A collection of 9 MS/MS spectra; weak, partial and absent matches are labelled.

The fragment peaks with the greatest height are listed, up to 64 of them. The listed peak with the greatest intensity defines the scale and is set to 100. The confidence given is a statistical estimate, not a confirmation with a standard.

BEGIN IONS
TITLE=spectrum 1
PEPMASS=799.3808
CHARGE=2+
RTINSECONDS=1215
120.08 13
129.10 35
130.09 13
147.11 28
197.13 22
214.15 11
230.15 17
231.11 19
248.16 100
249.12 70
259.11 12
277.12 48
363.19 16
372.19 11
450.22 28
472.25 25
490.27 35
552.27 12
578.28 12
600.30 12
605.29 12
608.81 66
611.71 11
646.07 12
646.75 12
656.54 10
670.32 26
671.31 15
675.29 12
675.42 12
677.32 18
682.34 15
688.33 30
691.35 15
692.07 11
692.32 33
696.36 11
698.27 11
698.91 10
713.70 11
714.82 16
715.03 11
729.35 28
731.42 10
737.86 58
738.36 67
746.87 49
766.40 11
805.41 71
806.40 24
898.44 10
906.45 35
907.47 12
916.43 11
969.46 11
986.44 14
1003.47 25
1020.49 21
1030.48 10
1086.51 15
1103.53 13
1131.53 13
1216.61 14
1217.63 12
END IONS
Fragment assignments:
- y1, 147.11
- y2, 248.16
- y3, 363.19
- y4, 450.22
- y5, 578.28
- y7, 805.41
- b2, 277.12
- y1-H2O, 129.10
- y1-NH3, 130.09
- y2-H2O, 230.15
- y6-NH3, 675.29
- b2-H2O, 259.11
- b3-H2O, 372.19
- a2, 249.12
- immonium F, 120.08
Match: EFLM[Carbamidomethyl]NTLNQSDTK (75%)

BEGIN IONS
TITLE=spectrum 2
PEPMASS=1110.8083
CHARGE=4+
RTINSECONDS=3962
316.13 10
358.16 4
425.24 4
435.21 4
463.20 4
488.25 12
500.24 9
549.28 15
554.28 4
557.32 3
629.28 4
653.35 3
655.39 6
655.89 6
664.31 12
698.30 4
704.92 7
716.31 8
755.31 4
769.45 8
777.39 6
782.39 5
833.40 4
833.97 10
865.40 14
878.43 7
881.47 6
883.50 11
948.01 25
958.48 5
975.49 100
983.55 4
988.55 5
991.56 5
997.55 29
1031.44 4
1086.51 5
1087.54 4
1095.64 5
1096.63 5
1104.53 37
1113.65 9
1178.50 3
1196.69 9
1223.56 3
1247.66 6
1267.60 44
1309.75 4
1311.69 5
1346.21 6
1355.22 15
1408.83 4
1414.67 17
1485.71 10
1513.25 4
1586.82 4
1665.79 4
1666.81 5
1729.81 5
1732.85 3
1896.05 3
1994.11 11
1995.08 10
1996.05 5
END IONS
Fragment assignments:
- y4, 549.28
- y5, 664.31
- y6, 777.39
- y7, 878.43
- y8, 975.49
- y8^2, 488.25
- y9, 1104.53
- y10, 1267.60
- y11, 1414.67
- y12, 1485.71
- y14, 1729.81
- y14^2, 865.40
- b10, 1113.65
- b10^2, 557.32
- b12, 1309.75
- b12^2, 655.39
- b13, 1408.83
- b13^2, 704.92
- b14^2, 769.45
- b15^2, 833.97
- b16^2, 883.50
- b17^2, 948.01
- b18, 1994.11
- b18^2, 997.55
- b24^2, 1311.69
- b25^2, 1355.22
- y8-NH3, 958.48
- y9-H2O, 1086.51
- y14-CH4SO, 1665.79
- y14-CH4SO^2, 833.40
- b10-H2O, 1095.64
- b10-NH3, 1096.63
- b18-H2O^2, 988.55
- b25-H2O^2, 1346.21
- internal PM[Oxidation]A, 316.13
- internal VEE, 358.16
- internal PVVE, 425.24
- internal PM[Oxidation]AF, 463.20
- internal PSSLD, 500.24
- internal PVVEE, 554.28
- internal PSSLDE, 629.28
- internal PVVEEV, 653.35
- internal PM[Oxidation]AFYE, 755.31
Match: KPRPVSLFSTPVVEEVEVPSSLDESPM[Oxidation]AFYEPTLDC[Carbamidomethyl]TLR isolated at M+2 (95%); else KPRPVSLFSTPVVEEVEVPSSLDESP[Oxidation]MAFYEPTLDC[Carbamidomethyl]TLR isolated at M+2 (5%)
The site of the modification is ambiguous.

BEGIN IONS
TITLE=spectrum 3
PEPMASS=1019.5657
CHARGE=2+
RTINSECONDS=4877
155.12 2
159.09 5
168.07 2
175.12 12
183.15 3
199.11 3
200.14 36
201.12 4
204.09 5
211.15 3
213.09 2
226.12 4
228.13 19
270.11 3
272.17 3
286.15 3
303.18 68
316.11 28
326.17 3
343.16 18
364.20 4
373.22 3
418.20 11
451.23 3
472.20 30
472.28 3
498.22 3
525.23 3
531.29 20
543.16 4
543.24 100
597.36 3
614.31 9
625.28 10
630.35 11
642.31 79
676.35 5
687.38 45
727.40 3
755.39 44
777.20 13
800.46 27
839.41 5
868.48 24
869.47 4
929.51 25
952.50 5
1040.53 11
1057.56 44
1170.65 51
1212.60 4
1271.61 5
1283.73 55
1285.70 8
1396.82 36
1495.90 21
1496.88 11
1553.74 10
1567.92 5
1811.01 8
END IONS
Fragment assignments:
- y1, 175.12
- y2, 303.18
- y3, 418.20
- y4, 531.29
- y5, 630.35
- y6, 687.38
- y7, 800.46
- y8, 929.51
- y9, 1057.56
- y10, 1170.65
- y11, 1283.73
- y12, 1396.82
- y13, 1495.90
- y16, 1811.01
- b2, 228.13
- b3, 343.16
- b4, 472.20
- b5, 543.24
- b6, 642.31
- b7, 755.39
- b8, 868.48
- y2-NH3, 286.15
- y9-NH3, 1040.53
- b5-H2O, 525.23
- a2, 200.14
- a6, 614.31
- a7, 727.40
- internal DEA, 316.11
Match: [Carbamidomethyl]-AVDEAVILLQEIGVLDQR (70%)

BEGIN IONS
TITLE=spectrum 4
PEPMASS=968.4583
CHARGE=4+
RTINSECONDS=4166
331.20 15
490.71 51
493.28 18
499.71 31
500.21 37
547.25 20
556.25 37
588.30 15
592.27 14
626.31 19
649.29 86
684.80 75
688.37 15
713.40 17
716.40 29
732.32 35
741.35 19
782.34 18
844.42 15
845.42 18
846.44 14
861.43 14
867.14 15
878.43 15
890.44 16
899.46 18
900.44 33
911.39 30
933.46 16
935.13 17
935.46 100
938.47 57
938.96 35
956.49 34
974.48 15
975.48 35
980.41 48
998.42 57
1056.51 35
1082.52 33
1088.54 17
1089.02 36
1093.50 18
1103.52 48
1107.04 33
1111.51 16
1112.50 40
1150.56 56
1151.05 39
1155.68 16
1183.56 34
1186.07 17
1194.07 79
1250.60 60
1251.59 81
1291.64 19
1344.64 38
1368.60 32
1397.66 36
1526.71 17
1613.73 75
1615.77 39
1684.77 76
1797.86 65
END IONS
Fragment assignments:
- y3, 331.20
- y5, 588.30
- y6, 716.40
- y7, 845.42
- y8, 974.48
- y9, 1103.52
- y10, 1250.60
- y11, 1397.66
- y12, 1526.71
- y13, 1613.73
- y14, 1684.77
- y15, 1797.86
- y18^2, 1056.51
- y19^2, 1107.04
- y20^2, 1150.56
- y21^2, 1194.07
- b7, 782.34
- b8, 911.39
- b9, 998.42
- b9^2, 499.71
- b10, 1111.51
- b10^2, 556.25
- b12^2, 649.29
- b13, 1368.60
- b13^2, 684.80
- b14^2, 741.35
- b9-H2O, 980.41
- b9-H2O^2, 490.71
- b10-H2O, 1093.50
- b10-H2O^2, 547.25
- b9^2 iso1, 500.21
- y8 iso1, 975.48
Match: KHSDNEAESIADALSSTSNILASEFFEEEKQESPK isolated at M+3 (99%)

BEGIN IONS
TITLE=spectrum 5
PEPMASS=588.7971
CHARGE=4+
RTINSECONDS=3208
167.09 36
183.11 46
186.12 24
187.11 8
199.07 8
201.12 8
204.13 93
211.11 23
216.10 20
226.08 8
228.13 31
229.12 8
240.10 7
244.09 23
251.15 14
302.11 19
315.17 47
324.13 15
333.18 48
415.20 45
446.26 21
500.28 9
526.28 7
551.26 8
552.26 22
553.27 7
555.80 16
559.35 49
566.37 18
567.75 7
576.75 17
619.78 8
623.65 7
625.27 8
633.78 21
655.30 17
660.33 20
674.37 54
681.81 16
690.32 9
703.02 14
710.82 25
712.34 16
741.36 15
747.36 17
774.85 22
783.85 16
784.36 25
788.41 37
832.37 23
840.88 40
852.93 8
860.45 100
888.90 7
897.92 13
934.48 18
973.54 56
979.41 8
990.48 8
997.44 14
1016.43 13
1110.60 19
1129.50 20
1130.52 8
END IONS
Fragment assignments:
- y2, 204.13
- y3, 333.18
- y3^2, 167.09
- y4, 446.26
- y5, 559.35
- y6, 674.37
- y7, 860.45
- y8, 973.54
- y9, 1110.60
- y9^2, 555.80
- y13^2, 788.41
- y14^2, 852.93
- y15^2, 934.48
- b2, 228.13
- b9, 1129.50
- b11^2, 690.32
- y2-H2O, 186.12
- y2-NH3, 187.11
- y3-H2O, 315.17
- b2-NH3, 211.11
- b11-NH3^2, 681.81
- b14-NH3^2, 888.90
- internal SI-H2O, 183.11
- internal SI, 201.12
- internal NE-CO, 216.10
- internal NE-H2O, 226.08
- internal DL, 229.12
- internal NE, 244.09
- internal IH, 251.15
- internal WD, 302.11
- internal EH[Carbamidomethyl], 324.13
- internal LWD, 415.20
- internal HLWD, 552.26
Match: LNEQYEH[Carbamidomethyl]ASIHLWDLLEGK (65%)

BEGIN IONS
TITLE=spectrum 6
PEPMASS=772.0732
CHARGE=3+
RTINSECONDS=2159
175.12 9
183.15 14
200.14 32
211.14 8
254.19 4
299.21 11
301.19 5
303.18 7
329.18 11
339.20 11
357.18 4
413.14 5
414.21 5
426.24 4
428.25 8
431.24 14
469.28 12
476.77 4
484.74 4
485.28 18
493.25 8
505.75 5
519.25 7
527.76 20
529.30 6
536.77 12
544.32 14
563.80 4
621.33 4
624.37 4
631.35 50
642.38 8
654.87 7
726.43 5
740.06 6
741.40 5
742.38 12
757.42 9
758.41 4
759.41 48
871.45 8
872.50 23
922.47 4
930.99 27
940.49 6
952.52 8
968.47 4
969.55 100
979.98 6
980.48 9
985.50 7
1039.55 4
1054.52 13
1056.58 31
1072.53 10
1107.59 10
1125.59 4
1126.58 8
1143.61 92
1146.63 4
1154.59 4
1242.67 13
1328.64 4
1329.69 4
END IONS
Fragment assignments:
- y1, 175.12
- y2, 303.18
- y3, 431.24
- y4, 544.32
- y5, 631.35
- y6, 759.41
- y7, 872.50
- y8, 969.55
- y8^2, 485.28
- y9, 1056.58
- y10, 1143.61
- y11, 1242.67
- b2, 299.21
- b3, 428.25
- b4, 529.30
- b5, 642.38
- b7, 871.45
- b8, 985.50
- b8^2, 493.25
- b9, 1072.53
- b9^2, 536.77
- y3-NH3, 414.21
- y6-H2O, 741.40
- y6-NH3, 742.38
- y8-NH3, 952.52
- y8-NH3^2, 476.77
- y9-NH3, 1039.55
- y10-NH3, 1126.58
- y10-NH3^2, 563.80
- b5-H2O, 624.37
- b8-NH3, 968.47
- b8-NH3^2, 484.74
- b9-H2O, 1054.52
- b9-H2O^2, 527.76
- b12-NH3, 1328.64
- internal PL-CO, 183.15
- internal PL, 211.14
- internal LQS, 329.18
- internal PLQ, 339.20
- internal SPLQ, 426.24
Match: [Carbamidomethyl]-LKETIDNNSVSSPLQSLQQR (55%); else LK[Carbamidomethyl]ETIDNNSVSSPLQSLQQR (15%)
The site of the modification is ambiguous.

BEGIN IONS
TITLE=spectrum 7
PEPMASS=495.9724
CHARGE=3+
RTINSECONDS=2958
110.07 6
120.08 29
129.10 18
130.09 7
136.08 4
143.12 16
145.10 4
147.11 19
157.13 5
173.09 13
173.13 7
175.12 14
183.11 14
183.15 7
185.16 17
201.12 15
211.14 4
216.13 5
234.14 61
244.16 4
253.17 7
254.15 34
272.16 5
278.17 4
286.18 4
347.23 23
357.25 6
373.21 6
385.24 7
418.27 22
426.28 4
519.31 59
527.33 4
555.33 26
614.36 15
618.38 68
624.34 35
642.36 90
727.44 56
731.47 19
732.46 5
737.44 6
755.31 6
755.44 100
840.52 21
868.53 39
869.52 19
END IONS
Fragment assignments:
- y1, 147.11
- y2, 234.14
- y3, 347.23
- y4, 418.27
- y5, 519.31
- y6, 618.38
- y7, 731.47
- b3, 426.28
- b4, 555.33
- b4^2, 278.17
- b5, 642.36
- b6, 755.44
- b7, 868.53
- y1-H2O, 129.10
- y1-NH3, 130.09
- y2-H2O, 216.13
- y4-NH3^2, 201.12
- b5-H2O, 624.34
- a1, 143.12
- a6, 727.44
- internal TA-CO, 145.10
- internal TA, 173.09
- internal VTA-H2O, 254.15
- internal VTA, 272.16
- internal TAI, 286.18
- internal TAIS, 373.21
- internal LVTA, 385.24
Match: [Carbamidomethyl]-IRVESLLVTAISK (55%); else IRVE[Carbamidomethyl]SLLVTAISK (10%)
The site of the modification is ambiguous.

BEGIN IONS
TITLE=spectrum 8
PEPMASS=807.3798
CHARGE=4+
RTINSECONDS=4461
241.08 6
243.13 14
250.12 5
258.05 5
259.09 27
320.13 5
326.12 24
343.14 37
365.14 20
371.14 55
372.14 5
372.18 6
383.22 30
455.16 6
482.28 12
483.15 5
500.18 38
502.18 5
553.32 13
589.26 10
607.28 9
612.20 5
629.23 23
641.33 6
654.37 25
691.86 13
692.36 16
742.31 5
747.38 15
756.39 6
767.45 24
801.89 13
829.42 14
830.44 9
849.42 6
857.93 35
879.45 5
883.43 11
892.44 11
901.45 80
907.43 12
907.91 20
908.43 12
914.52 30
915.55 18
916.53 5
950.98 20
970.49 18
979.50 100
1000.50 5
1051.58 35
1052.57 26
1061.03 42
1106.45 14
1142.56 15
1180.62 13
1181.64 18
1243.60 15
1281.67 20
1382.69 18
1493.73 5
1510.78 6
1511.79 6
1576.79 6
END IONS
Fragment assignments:
- y3, 383.22
- y4, 482.28
- y5, 553.32
- y6, 654.37
- y7, 767.45
- y8, 914.52
- y9, 1051.58
- y10, 1180.62
- y11, 1281.67
- y11^2, 641.33
- y12, 1382.69
- y12^2, 691.86
- y13, 1510.78
- y14^2, 829.42
- y15^2, 857.93
- y16^2, 901.45
- y17^2, 950.98
- y18^2, 979.50
- y19^2, 1061.03
- y20^2, 1142.56
- b2, 258.05
- b3, 371.14
- b4, 500.18
- b5, 629.23
- b6, 742.31
- b9, 1106.45
- y13-NH3, 1493.73
- y13-NH3^2, 747.38
- y15-NH3^2, 849.42
- y16-H2O^2, 892.44
- y18-H2O^2, 970.49
- b4-NH3, 483.15
- b5-NH3, 612.20
- a3, 343.14
- internal EE-H2O, 241.08
- internal LE, 243.13
- internal EE, 259.09
- internal SNY, 365.14
- y12^2 iso1, 692.36
- y13 iso1, 1511.79
Match: C[Carbamidomethyl]N[Ammonia-loss]LEEISNYYGVSGFQTTEHFLTAVAHR (75%)

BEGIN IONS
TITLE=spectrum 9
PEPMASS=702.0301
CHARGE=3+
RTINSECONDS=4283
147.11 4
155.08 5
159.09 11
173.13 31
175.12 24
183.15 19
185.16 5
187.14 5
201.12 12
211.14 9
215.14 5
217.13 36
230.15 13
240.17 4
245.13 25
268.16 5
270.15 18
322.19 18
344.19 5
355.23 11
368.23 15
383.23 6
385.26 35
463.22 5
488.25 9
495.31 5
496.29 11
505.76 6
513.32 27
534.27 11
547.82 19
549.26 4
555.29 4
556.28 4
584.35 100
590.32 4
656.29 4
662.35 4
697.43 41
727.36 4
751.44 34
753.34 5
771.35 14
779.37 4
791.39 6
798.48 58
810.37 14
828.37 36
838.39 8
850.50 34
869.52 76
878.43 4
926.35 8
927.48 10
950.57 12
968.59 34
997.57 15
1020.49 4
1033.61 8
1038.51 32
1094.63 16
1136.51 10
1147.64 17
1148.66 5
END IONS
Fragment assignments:
- y1, 175.12
- y3, 385.26
- y4, 513.32
- y5, 584.35
- y6, 697.43
- y7, 798.48
- y8, 869.52
- y9, 968.59
- b2, 201.12
- b9, 926.35
- y3-NH3, 368.23
- y4-H2O, 495.31
- y4-NH3, 496.29
- y9-H2O, 950.57
- b3-H3PO4, 270.15
- b4-H3PO4, 383.23
- b8-H3PO4, 771.35
- b9-H3PO4, 828.37
- b11-H3PO4, 1038.51
- a2, 173.13
- internal GP, 155.08
- internal PI-CO, 183.15
- internal TL-CO, 187.14
- internal PI, 211.14
- internal TL, 215.14
- internal GPI, 268.16
Match: SIS[Phospho]LGDSEGPIVATLAQPLR (55%); else SISLGDS[Phospho]EGPIVATLAQPLR (35%); else S[Phospho]ISLGDSEGPIVATLAQPLR (10%)
The site of the modification is ambiguous.

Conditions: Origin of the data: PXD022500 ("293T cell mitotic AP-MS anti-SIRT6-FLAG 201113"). Source species: Homo sapiens. Digestion enzyme: trypsin. Measured on Q Exactive HF (HCD).